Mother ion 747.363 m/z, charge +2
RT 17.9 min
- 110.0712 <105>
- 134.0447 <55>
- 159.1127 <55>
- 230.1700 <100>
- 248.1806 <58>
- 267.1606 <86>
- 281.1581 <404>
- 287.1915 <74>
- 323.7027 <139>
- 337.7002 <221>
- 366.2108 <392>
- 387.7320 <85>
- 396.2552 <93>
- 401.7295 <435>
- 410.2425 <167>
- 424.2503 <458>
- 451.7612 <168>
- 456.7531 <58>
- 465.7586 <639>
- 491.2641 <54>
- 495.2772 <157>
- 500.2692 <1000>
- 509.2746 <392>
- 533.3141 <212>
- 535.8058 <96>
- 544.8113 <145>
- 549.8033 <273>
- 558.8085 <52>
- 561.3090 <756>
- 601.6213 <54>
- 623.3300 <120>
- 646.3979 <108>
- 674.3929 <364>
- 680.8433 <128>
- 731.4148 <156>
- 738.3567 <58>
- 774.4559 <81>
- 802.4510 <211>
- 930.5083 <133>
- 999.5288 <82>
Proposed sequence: (tmt)-GHHIGAQSVEDD (99%)
Modified residues: a TMT 6/10/11-plex tag on the N-terminus; Molecular formula: C59[13C]4H97N18[15N]O23; Calculated monoisotopic mass: 1492.7109 Da; Share of listed intensity explained: 73%; Cleavages seen: 11 of 11; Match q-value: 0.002; From protein: Nebulin (Neb, A0A571BF58); Residues whose order the peaks leave open: none
Annotated peaks:
134.04 → y1
287.19 → b1
424.25 → b2
561.31 → b3
674.39 → b4
731.41 → b5
802.45 → b6
401.73 → b6^2+
930.51 → b7
465.76 → b7^2+
509.27 → b8^2+
558.81 → b9^2+
623.33 → b10^2+
680.84 → b11^2+
456.75 → b7-H2O^2+
999.53 → b8-H2O
500.27 → b8-H2O^2+
549.80 → b9-H2O^2+
396.26 → a2
533.31 → a3
646.40 → a4
774.46 → a6
738.36 → prec-H2O^2+
110.07 → immonium H
230.17 → whole tag

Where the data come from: Species of origin: Mus musculus. Conditions of this sample: strain: C57BL/6J; material: quadriceps muscle; extract: TiO2 phosphopeptide enrichment (acetyl-lysine flow-through); sex: male; mixed groups: young, aged, aged + Corylin, pooled reference. Proteolytic enzyme: trypsin. The instrument used was Orbitrap Fusion Lumos.